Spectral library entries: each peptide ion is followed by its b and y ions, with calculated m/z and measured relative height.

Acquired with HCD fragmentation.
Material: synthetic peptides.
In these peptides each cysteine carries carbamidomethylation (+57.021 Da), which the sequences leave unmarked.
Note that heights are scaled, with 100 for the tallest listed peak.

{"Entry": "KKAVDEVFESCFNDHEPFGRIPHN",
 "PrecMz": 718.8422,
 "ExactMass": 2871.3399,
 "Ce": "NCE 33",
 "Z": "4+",
 "peaks": [[129.102, 100, "b2(2+)"], [133.061, 55, "y1"], [257.197, 9, "b2"], [270.120, 12, "y2"], [367.172, 24, "y3"], [385.724, 5, "b7(2+)"], [427.303, 5, "b4"], [469.254, 5, "y8(2+)"], [527.252, 4, "y13(3+)"], [542.330, 6, "b5"], [602.305, 11, "y10(2+)"], [609.606, 5, "y15(3+)"], [659.818, 5, "y11(2+)"], [671.372, 26, "b6"], [693.379, 10, "y6"], [716.839, 13, "y12(2+)"], [770.441, 25, "b7"], [790.374, 10, "y13(2+)"], [840.448, 6, "y7"], [870.389, 13, "y14(2+)"], [913.905, 20, "y15(2+)"], [917.509, 7, "b8"], [937.500, 46, "y8"], [978.426, 16, "y16(2+)"], [1051.960, 17, "y17(2+)"], [1066.543, 8, "y9"], [1203.602, 7, "y10"]]}

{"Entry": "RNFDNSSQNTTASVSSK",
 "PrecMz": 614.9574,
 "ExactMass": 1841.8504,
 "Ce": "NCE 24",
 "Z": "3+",
 "peaks": [[147.113, 3, "y1"], [234.145, 8, "y2"], [267.127, 1, "b4(2+)"], [271.151, 3, "b2"], [321.177, 27, "y3"], [324.148, 6, "b5(2+)"], [340.185, 4, "y7(2+)"], [367.664, 26, "b6(2+)"], [390.709, 5, "y8(2+)"], [411.180, 10, "b7(2+)"], [418.220, 6, "b3"], [420.245, 8, "y4"], [447.730, 5, "y9(2+)"], [475.210, 9, "b8(2+)"], [507.277, 32, "y5"], [511.759, 15, "y10(2+)"], [532.231, 24, "b9(2+)"], [533.247, 17, "b4"], [555.275, 6, "y11(2+)"], [578.314, 60, "y6"], [582.755, 70, "b10(2+)"], [633.279, 3, "b11(2+)"], [647.290, 37, "b5"], [668.797, 2, "b12(2+)"], [679.362, 100, "y7"], [712.313, 2, "b13(2+)"], [734.322, 49, "b6"], [761.848, 1, "b14(2+)"], [780.410, 50, "y8"], [805.364, 3, "b15(2+)"], [821.354, 45, "b7"], [894.453, 73, "y9"], [949.412, 32, "b8"], [1022.511, 17, "y10"], [1063.455, 11, "b9"], [1109.543, 4, "y11"], [1164.503, 3, "b10"]]}

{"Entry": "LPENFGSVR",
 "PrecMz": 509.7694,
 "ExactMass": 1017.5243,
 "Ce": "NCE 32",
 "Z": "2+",
 "peaks": [[175.119, 8, "y1"], [211.144, 9, "b2"], [274.187, 1, "y2"], [340.187, 2, "b3"], [361.219, 2, "y3"], [418.241, 13, "y4"], [453.227, 100, "y8(2+)"], [454.230, 2, "b4"], [565.309, 9, "y5"], [601.298, 1, "b5"], [658.320, 2, "b6"], [679.352, 21, "y6"], [808.395, 21, "y7"], [905.448, 11, "y8"]]}

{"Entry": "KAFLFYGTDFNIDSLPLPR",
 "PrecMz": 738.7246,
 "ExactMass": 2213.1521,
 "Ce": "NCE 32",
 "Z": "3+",
 "peaks": [[175.119, 6, "y1"], [200.139, 7, "b2"], [241.658, 9, "y4(2+)"], [272.172, 16, "y2"], [385.256, 4, "y3"], [385.715, 1, "b6(2+)"], [399.229, 1, "y7(2+)"], [460.292, 10, "b4"], [482.309, 100, "y4"], [522.263, 2, "b9(2+)"], [595.393, 8, "y5"], [607.360, 13, "b5"], [652.819, 3, "b11(2+)"], [682.425, 30, "y6"], [709.361, 4, "b12(2+)"], [770.424, 9, "b6"], [797.452, 53, "y7"], [910.536, 11, "y8"], [928.493, 3, "b8"], [1024.579, 5, "y9"], [1043.520, 14, "b9"], [1043.536, 14, "y18(2+)"], [1190.588, 6, "b10"], [1304.631, 12, "b11"]]}

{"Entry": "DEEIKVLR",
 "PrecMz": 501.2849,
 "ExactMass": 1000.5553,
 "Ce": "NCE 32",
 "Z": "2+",
 "peaks": [[175.119, 20, "y1"], [245.077, 68, "b2"], [258.187, 3, "y4(2+)"], [288.203, 19, "y2"], [314.729, 12, "y5(2+)"], [374.119, 66, "b3"], [379.250, 15, "y6(2+)"], [387.271, 49, "y3"], [443.771, 29, "y7(2+)"], [487.203, 5, "b4"], [515.366, 100, "y4"], [628.450, 67, "y5"], [714.367, 4, "b6"], [757.493, 53, "y6"], [827.451, 2, "b7"], [886.536, 1, "y7"]]}

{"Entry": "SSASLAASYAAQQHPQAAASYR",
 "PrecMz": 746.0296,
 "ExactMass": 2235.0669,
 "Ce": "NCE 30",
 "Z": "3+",
 "peaks": [[175.071, 11, "b2"], [175.119, 11, "y1"], [246.108, 9, "b3"], [333.140, 18, "b4"], [338.182, 3, "y2"], [425.214, 8, "y3"], [432.222, 3, "y8(2+)"], [496.251, 9, "y4"], [500.752, 9, "y9(2+)"], [517.262, 9, "b6"], [564.781, 2, "y10(2+)"], [567.289, 8, "y5"], [588.299, 4, "b7"], [628.810, 7, "y11(2+)"], [638.326, 9, "y6"], [664.329, 33, "y12(2+)"], [675.331, 2, "b8"], [699.847, 40, "y13(2+)"], [766.384, 5, "y7"], [781.379, 35, "y14(2+)"], [824.895, 69, "y15(2+)"], [860.414, 83, "y16(2+)"], [863.437, 100, "y8"], [895.932, 80, "y17(2+)"], [909.431, 5, "b10"], [952.474, 18, "y18(2+)"], [995.990, 11, "y19(2+)"], [1000.496, 29, "y9"], [1031.509, 4, "y20(2+)"], [1128.554, 14, "y10"], [1256.613, 6, "y11"], [1327.650, 8, "y12"], [1398.687, 4, "y13"]]}